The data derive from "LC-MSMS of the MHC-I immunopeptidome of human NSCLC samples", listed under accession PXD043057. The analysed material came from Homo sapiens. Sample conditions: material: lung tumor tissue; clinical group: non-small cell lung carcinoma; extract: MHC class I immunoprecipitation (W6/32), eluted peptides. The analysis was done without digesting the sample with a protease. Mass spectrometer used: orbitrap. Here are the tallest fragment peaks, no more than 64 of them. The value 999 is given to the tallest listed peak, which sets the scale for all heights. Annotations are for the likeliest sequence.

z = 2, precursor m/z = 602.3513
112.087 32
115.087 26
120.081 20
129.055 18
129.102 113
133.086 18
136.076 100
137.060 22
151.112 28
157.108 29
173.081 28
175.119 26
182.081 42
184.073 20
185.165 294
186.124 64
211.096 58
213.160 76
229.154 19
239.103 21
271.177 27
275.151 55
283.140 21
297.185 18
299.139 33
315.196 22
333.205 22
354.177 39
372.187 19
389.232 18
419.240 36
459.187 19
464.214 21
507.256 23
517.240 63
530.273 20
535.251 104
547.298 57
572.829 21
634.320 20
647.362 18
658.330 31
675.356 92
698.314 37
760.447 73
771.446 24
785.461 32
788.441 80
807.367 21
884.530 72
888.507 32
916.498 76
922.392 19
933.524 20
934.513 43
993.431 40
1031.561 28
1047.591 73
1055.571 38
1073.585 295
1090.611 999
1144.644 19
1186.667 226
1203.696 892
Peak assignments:
imm(R-17): 112.087
imm(Y): 136.076
y(2)-17: 271.177
b(3): 419.240
b(4)-17: 530.273
b(4): 547.298
a(5): 647.362
b(5)-17: 658.330
b(5): 675.356
a(6): 760.447
y(6): 785.461
b(6): 788.441
y(7): 884.530
a(7): 888.507
b(7): 916.498
y(8): 1047.591
b(8)-17: 1055.571
precursor: 1203.696
Leading candidate: RYVQQLQRL
Match confidence: 90%
Mods: none
Molecular formula: C53H90N18O14
Theoretical neutral mass: 1202.6884 Da
Precursor mass error: -0.3 ppm
Bond coverage: 7 of 8
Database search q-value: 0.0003
Taxon: Homo sapiens